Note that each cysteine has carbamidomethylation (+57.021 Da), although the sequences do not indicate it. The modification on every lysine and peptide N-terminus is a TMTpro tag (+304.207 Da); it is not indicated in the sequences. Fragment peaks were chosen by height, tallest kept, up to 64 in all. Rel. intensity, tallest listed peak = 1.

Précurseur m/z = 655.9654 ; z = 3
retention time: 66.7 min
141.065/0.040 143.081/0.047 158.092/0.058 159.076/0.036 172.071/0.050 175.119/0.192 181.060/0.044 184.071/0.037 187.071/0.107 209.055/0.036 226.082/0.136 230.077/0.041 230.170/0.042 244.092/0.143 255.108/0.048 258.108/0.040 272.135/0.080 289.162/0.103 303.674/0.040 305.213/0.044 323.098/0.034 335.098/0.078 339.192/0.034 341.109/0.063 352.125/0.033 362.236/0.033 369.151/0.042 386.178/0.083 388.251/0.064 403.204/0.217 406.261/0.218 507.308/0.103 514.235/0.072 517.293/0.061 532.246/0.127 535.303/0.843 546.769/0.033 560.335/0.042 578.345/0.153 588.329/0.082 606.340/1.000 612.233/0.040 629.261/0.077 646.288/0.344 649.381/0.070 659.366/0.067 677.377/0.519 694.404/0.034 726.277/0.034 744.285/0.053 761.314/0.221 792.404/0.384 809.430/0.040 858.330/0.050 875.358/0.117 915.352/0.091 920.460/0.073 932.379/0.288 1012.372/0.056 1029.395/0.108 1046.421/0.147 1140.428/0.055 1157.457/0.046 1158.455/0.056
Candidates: {"TEAADQNGNDNENNR": "high"}
Molecular formula: C69[13C]7H121N25[15N]2O34
Theoretical neutral mass: 1964.8745 Da
Backbone bonds with an ion: 14 of 14
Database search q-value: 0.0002
Protein match: A-kinase anchor protein 7 isoforms alpha and beta (AKAP7, O43687)
Organism: Homo sapiens
Measured neutral mass: 1964.874 Da
Explained peaks: 606.34 = b(3), 535.30 = b(2), 677.38 = b(4), 792.40 = b(5), 646.29 = y(5), 932.38 = y(8), 761.31 = y(6), 406.26 = b(1), 403.20 = y(3), 175.12 = y(1), 578.35 = a(3), 1046.42 = y(9), 244.09 = int. DQ, 532.25 = y(4), 875.36 = y(7), 1029.40 = y(9)-NH3, 187.07 = int. AD, 289.16 = y(2), 507.31 = a(2), 915.35 = y(8)-NH3, 386.18 = y(3)-NH3, 588.33 = b(3)-H2O, 272.14 = y(2)-NH3, 629.26 = y(5)-NH3, 920.46 = b(6), 514.24 = y(4)-H2O, 649.38 = a(4), 659.37 = b(4)-H2O, 517.29 = b(2)-H2O, 158.09 = y(1)-NH3, 1158.46 = y(10)-NH3+i, 744.29 = y(6)-NH3, 858.33 = y(7)-NH3, 172.07 = int. NG, 143.08 = int. AA, 1157.46 = y(10)-NH3, 305.21 = tag ion, 230.08 = int. ND, 258.11 = int. AAD, 159.08 = int. AD-CO

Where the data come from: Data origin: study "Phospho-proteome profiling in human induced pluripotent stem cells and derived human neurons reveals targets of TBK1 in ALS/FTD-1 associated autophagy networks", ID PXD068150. Source species: Homo sapiens. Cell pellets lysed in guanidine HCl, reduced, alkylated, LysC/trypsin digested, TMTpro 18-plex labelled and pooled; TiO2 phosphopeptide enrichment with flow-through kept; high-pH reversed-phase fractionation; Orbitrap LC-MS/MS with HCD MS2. Sample conditions: method: TMTpro 18-plex, Orbitrap HCD MS2. Proteins were subjected to digestion with trypsin. Fragmentation was done with HCD.